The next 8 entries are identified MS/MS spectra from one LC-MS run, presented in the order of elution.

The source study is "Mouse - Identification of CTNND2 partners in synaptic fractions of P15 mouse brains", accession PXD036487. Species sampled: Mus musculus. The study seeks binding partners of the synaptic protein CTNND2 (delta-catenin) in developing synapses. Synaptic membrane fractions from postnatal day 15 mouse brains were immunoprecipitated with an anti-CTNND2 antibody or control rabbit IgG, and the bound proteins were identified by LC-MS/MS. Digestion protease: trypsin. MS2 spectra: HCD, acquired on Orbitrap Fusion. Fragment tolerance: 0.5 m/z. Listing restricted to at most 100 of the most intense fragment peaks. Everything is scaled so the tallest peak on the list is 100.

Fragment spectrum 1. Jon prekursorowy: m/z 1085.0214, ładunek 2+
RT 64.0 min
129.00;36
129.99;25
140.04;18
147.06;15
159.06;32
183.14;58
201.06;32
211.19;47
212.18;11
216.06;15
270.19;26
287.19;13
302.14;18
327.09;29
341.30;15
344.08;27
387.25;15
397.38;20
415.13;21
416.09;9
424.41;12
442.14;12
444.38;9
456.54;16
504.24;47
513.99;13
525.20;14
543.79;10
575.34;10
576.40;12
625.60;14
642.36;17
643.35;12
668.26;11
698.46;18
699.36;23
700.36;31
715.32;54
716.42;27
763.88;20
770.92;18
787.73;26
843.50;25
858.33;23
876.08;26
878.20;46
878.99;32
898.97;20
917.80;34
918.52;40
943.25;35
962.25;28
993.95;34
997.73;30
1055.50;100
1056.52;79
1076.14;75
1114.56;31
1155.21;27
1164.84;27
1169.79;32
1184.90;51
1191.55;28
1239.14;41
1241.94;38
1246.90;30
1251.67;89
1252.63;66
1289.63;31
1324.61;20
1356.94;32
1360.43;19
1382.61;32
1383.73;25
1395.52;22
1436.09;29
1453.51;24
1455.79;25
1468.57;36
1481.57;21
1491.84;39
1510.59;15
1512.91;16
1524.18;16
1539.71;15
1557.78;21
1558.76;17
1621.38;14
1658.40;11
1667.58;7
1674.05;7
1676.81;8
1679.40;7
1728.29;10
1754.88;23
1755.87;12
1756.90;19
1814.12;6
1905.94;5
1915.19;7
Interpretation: QSGAAPFGAMPVPDQPPSASEK, 98%
Monoisotopic mass: 2168.0208 Da
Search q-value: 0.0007
Source protein: Catenin delta-2 (Ctnnd2, O35927)
Protein positions: 6-27
Taxon: Mus musculus
Residues the ladder does not order: Q1-S2, G3-A4, P6-F7, G8-A9, P11-V12, P13-D14, P16-E21
Peak annotations: 147.06 [y1 +K], 715.32 [y7], 843.50 [y8 +Q], 1055.50 [y10 +PD], 1251.67 [y12 +PV], 1382.61 [y13 +M], 1510.59 [y15 +GA], 1754.88 [y17 +PF], 878.20 [y17++], 216.06 [b2 +QS], 344.08 [b4 +GA], 415.13 [b5 +A], 918.52 [b10], 1114.56 [b12 +PV], 504.24 [y5-NH3], 327.09 [b4-NH3], 642.36 [b7-NH3], 699.36 [b8-NH3], 387.25 [a5], 698.46 [b8-H2O or y7-NH3], 1076.14 [prec-H2O++], 1056.52 [y10 M+1], 1252.63 [y12 M+1], 1383.73 [y13 M+1], 1755.87 [y17 M+1]

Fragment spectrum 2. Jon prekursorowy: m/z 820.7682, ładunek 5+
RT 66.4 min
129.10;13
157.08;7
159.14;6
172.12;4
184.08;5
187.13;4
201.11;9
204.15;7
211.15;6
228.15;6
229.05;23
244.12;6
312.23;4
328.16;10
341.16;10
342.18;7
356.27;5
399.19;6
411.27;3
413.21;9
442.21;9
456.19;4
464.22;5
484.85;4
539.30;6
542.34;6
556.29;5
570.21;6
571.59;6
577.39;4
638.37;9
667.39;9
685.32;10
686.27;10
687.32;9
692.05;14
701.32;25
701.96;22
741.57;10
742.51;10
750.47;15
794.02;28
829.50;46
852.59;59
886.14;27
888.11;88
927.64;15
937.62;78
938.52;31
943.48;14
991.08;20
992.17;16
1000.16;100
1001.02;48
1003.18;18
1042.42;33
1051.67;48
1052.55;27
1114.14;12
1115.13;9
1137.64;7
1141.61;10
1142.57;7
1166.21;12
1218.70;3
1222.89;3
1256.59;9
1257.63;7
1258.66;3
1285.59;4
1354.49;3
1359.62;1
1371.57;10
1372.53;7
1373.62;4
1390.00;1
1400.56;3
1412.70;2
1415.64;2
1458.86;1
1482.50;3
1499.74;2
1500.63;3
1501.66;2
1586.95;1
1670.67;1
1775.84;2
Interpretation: VGAKGPQQDSDSDDGEALGGNPMVAGFQDDVDIEDQTHGK, 99%
Monoisotopic mass: 4098.7985 Da
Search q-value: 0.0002
Source protein: Rab-like protein 6 (Rabl6, Q5U3K5)
Protein positions: 427-466
Taxon: Mus musculus
Residues the ladder does not order: V1-G2, P6-Q7, Q8-S10, S12-D13, G15-E16, G19-N21, G26-F27, I33-E34, G39-K40
Peak annotations: 204.15 [y2 +GK], 341.16 [y3 +H], 442.21 [y4 +T], 570.21 [y5 +Q], 685.32 [y6 +D], 927.64 [y8 +IE], 464.22 [y8++], 1042.42 [y9 +D], 1141.61 [y10 +V], 1256.59 [y11 +D], 1371.57 [y12 +D], 1499.74 [y13 +Q], 750.47 [y13++], 852.59 [y15++ +GF], 888.11 [y16++ +A], 937.62 [y17++ +V], 1003.18 [y18++ +M], 1051.67 [y19++ +P], 157.08 [b2 +VG], 228.15 [b3 +A], 356.27 [b4 +K], 413.21 [b5 +G], 638.37 [b7 +PQ], 484.85 [b10++ +QDS], 542.34 [b11++ +D], 1285.59 [b13 +SD], 1400.56 [b14 +D], 794.02 [b16++ +GE], 829.50 [b17++ +A], 886.14 [b18++ +L], 1000.16 [b21++ +GGN], 1114.14 [b23++ +PM], 187.13 [y2-NH3], 667.39 [y6-H2O], 1354.49 [y12-NH3], 991.08 [b21-H2O++], 1218.70 [b26-H2O++], 328.16 [a4], 129.10 [a2 or y1-H2O], 1372.53 [y12 M+1]

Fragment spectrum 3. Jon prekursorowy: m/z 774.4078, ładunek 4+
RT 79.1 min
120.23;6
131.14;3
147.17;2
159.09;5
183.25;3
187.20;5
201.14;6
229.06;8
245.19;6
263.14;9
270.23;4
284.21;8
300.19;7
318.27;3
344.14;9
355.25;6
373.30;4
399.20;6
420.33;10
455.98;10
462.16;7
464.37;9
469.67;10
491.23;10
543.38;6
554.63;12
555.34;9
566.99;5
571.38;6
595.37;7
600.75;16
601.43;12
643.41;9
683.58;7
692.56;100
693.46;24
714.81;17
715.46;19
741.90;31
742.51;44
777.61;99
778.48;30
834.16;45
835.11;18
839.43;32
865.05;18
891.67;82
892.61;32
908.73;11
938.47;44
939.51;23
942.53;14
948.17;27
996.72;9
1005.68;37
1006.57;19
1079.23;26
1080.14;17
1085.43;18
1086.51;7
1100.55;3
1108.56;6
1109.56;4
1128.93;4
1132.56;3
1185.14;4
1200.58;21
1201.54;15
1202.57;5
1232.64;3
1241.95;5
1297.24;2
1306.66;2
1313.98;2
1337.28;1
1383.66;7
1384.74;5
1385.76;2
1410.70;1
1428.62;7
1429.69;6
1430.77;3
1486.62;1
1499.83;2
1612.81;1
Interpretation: LREPVDEVFDLDLAVPETTRLDSSLHK, 99%
Monoisotopic mass: 3093.5982 Da
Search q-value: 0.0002
Source protein: Sterile alpha motif domain-containing protein 14 (Samd14, Q8K070)
Protein positions: 6-32
Taxon: Mus musculus
Residues the ladder does not order: L1-R2, P4-V5, D6-E7, P16-L21, S23-L25
Peak annotations: 147.17 [y1 +K], 284.21 [y2 +H], 571.38 [y5 +SSL], 344.14 [y6++ +D], 1383.66 [y12], 692.56 [y12++], 741.90 [y13++ +V], 777.61 [y14++ +A], 834.16 [y15++ +L], 891.67 [y16++ +D], 948.17 [y17++ +L], 1005.68 [y18++ +D], 1079.23 [y19++ +F], 1128.93 [y20++ +V], 942.53 [y25+++], 270.23 [b2 +LR], 399.20 [b3 +E], 595.37 [b5 +PV], 839.43 [b7 +DE], 420.33 [b7++], 938.47 [b8 +V], 469.67 [b8++], 1085.43 [b9 +F], 543.38 [b9++], 1200.58 [b10 +D], 600.75 [b10++], 1428.62 [b12 +LD], 714.81 [b12++], 1612.81 [b14 +LA], 996.72 [y18-H2O++], 1410.70 [b12-H2O], 1297.24 [b23-H2O++], 120.23 [F immonium], 939.51 [b8 M+1], 1086.51 [b9 M+1], 1201.54 [b10 M+1], 1384.74 [y12 M+1], 1429.69 [b12 M+1]

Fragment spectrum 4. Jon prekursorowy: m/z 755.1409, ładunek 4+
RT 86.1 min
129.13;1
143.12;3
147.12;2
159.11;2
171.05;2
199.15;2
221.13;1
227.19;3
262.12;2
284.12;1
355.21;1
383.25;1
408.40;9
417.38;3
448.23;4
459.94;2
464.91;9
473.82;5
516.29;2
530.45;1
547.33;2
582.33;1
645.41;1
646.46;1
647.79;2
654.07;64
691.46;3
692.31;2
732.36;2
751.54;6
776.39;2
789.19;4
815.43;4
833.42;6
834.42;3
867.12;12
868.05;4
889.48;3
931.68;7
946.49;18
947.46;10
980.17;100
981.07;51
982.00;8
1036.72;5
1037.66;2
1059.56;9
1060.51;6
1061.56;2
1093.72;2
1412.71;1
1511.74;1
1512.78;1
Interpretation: AVGKDNFTLIPEGVNGIEERMTVVWDK, 99%
Monoisotopic mass: 3016.5328 Da
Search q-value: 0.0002
Source protein: Dihydropyrimidinase-related protein 1 (Crmp1, P97427)
Protein positions: 342-368
Taxon: Mus musculus
Residues the ladder does not order: A1-V2, G3-F7, G13-V14, N15-V23, W25-D26
Peak annotations: 147.12 [y1 +K], 448.23 [y3 +WD], 547.33 [y4 +V], 789.19 [y13++], 867.12 [y15++ +GV], 931.68 [y16++ +E], 980.17 [y17++ +P], 654.07 [y17+++], 1036.72 [y18++ +I], 691.46 [y18+++], 171.05 [b2 +AV], 732.36 [b7], 833.42 [b8 +T], 417.38 [b8++], 946.49 [b9 +L], 473.82 [b9++], 1059.56 [b10 +I], 815.43 [b8-H2O], 408.40 [b8-H2O++], 464.91 [b9-H2O++], 143.12 [a2], 159.11 [W immonium], 834.42 [b8 M+1], 947.46 [b9 M+1], 1060.51 [b10 M+1]

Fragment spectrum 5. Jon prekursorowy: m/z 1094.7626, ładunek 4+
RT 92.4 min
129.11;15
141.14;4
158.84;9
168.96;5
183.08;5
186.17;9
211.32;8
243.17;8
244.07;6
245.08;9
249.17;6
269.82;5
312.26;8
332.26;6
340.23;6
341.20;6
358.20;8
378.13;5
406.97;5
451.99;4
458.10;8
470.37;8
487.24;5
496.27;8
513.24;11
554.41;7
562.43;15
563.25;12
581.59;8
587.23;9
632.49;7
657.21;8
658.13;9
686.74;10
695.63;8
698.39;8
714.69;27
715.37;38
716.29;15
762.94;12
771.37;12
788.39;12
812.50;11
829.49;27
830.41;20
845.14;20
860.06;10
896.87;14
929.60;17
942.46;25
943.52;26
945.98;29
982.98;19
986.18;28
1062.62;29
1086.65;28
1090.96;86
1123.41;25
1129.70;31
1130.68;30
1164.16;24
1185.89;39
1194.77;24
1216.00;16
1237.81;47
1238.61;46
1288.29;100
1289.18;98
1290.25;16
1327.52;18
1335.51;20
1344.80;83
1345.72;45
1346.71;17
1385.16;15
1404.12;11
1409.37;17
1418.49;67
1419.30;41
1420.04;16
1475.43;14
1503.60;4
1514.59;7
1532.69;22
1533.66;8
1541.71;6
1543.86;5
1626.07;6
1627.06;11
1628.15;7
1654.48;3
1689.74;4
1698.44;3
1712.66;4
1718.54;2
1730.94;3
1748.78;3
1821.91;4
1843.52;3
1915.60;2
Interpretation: KLSEEEILENQDLFLTSEATDYGRQLHDDYFYHDEL, 99%
Monoisotopic mass: 4375.0081 Da
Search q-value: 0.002
Source protein: Reticulocalbin-2 (Rcn2, Q8BP92)
Protein positions: 285-320
Taxon: Mus musculus
Residues the ladder does not order: K1-E4, E6-I7, E9-L13, S17-E18, A19-Y32, H33-L36
Peak annotations: 513.24 [y4], 1129.70 [y18++], 1237.81 [y20++ +SE], 1288.29 [y21++ +T], 1344.80 [y22++ +L], 896.87 [y22+++], 1418.49 [y23++ +F], 945.98 [y23+++], 458.10 [b4], 587.23 [b5 +E], 829.49 [b7 +EI], 942.46 [b8 +L], 1541.71 [b13], 771.37 [b13++], 845.14 [b14++ +F], 243.17 [y2-H2O], 358.20 [y3-H2O], 1409.37 [y23-H2O++], 1821.91 [y30-H2O++], 312.26 [b3-NH3], 698.39 [b6-H2O], 812.50 [b7-NH3], 986.18 [y15++ or y7], 1086.65 [b19-H2O++ or b28-H2O+++], 1335.51 [y10-H2O or y22-H2O++]

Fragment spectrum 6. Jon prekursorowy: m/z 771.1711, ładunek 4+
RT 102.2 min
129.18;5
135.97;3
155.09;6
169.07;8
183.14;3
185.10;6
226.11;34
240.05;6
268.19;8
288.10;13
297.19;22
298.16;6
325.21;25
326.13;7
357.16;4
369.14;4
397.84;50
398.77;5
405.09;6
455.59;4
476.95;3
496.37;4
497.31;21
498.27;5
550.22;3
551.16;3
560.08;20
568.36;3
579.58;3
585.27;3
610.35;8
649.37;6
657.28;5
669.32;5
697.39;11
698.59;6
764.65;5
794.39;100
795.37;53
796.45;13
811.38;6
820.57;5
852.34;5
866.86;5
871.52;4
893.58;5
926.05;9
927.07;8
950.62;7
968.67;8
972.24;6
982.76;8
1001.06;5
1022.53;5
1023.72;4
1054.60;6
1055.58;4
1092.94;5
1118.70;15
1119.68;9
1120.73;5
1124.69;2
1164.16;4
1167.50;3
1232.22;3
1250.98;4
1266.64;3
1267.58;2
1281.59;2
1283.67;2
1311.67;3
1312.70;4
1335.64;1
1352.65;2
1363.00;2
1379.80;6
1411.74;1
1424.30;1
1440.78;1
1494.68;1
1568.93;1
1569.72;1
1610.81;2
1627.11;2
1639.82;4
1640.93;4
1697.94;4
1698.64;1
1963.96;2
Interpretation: ATLADIVEQLQEKEAGPGIPAGVPSLPQPR, 90%
Monoisotopic mass: 3080.6506 Da
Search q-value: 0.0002
Source protein: Spectrin beta chain (Sptbn4, Q8VIE5)
Protein positions: 2317-2346
Taxon: Mus musculus
Residues the ladder does not order: A1-A4, D5-I6, V7-L10, Q11-E12, K13-A15, G16-G18, P20-G22, P27-R30
Peak annotations: 497.31 [y4], 610.35 [y5 +L], 697.39 [y6 +S], 794.39 [y7 +P], 397.84 [y7++], 893.58 [y8 +V], 1118.70 [y11 +PAG], 560.08 [y11++], 357.16 [b4], 585.27 [b6 +DI], 1054.60 [b10], 1311.67 [b12 +QE], 1639.82 [b15 +KEA], 820.57 [b15++], 926.05 [b18++ +GPG], 1963.96 [b19 +I], 982.76 [b19++], 155.09 [b2-H2O], 268.19 [b3-H2O], 1283.67 [a12], 498.27 [y4 M+1], 795.37 [y7 M+1], 1055.58 [b10 M+1], 1119.68 [y11 M+1], 1640.93 [b15 M+1]

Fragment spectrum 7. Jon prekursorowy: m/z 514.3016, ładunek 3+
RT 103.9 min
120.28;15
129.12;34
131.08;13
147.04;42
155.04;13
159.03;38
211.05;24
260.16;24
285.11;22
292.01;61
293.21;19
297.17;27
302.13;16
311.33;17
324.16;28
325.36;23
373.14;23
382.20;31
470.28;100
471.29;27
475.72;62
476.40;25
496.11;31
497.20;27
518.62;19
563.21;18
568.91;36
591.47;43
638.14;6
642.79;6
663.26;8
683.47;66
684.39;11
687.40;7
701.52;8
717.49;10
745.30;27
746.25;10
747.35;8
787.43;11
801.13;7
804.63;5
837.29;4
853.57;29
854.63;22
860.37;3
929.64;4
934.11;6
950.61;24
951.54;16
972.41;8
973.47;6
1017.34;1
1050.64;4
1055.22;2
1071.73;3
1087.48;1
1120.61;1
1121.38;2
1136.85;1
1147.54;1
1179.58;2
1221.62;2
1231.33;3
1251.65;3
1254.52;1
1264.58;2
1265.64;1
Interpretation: SGFLWPGLNVPLIK, 99%
Monoisotopic mass: 1539.8813 Da
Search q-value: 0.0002
Source protein: Small ribosomal subunit protein uS5m (Mrps5, Q99N87)
Protein positions: 139-152
Taxon: Mus musculus
Residues the ladder does not order: S1-F3, P11-L12
Peak annotations: 147.04 [y1 +K], 260.16 [y2 +I], 470.28 [y4 +PL], 285.11 [y5++ +V], 683.47 [y6 +N], 853.57 [y8 +GL], 950.61 [y9 +P], 475.72 [y9++], 568.91 [y10++ +W], 292.01 [b3 +SGF], 591.47 [b5 +LW], 745.30 [b7 +PG], 972.41 [b9 +LN], 1071.73 [b10 +V], 129.12 [y1-H2O], 563.21 [a5], 373.14 [y3 or b7++], 120.28 [F immonium], 159.03 [W immonium], 471.29 [y4 M+1], 684.39 [y6 M+1], 746.25 [b7 M+1], 951.54 [y9 M+1]

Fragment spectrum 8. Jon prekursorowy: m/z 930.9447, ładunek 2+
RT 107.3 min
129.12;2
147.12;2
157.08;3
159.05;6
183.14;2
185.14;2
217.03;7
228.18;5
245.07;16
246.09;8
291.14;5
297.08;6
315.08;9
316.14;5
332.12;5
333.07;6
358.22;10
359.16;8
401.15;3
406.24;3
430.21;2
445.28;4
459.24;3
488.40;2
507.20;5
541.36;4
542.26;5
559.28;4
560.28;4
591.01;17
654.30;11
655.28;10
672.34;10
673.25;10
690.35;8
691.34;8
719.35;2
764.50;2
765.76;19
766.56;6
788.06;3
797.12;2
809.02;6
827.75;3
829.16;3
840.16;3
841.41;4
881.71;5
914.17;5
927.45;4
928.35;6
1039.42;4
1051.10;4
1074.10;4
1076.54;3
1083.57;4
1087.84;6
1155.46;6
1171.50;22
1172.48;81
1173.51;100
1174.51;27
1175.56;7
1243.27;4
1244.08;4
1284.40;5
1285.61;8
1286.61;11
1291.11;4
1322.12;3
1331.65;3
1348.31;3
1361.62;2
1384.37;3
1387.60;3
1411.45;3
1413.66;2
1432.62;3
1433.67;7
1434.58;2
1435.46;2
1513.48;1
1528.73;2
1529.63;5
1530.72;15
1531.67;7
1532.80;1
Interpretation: TGSSPFLPFSWFTDSGK, 90%
Monoisotopic mass: 1859.8730 Da
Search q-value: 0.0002
Source protein: Sterile alpha motif domain-containing protein 14 (Samd14, Q8K070)
Protein positions: 230-246
Taxon: Mus musculus
Residues the ladder does not order: T1-S3, F6-L7, P8-F9, S10-W11, S15-G16
Peak annotations: 147.12 [y1 +K], 291.14 [y3 +SG], 406.24 [y4 +D], 507.20 [y5 +T], 654.30 [y6 +F], 927.45 [y8 +SW], 1171.50 [y10 +PF], 1528.73 [y13 +PFL], 246.09 [b3 +TGS], 333.07 [b4 +S], 430.21 [b5 +P], 690.35 [b7 +FL], 129.12 [y1-H2O], 1413.66 [y12-H2O], 228.18 [b3-H2O], 315.08 [b4-H2O], 559.28 [b6-H2O], 672.34 [b7-H2O]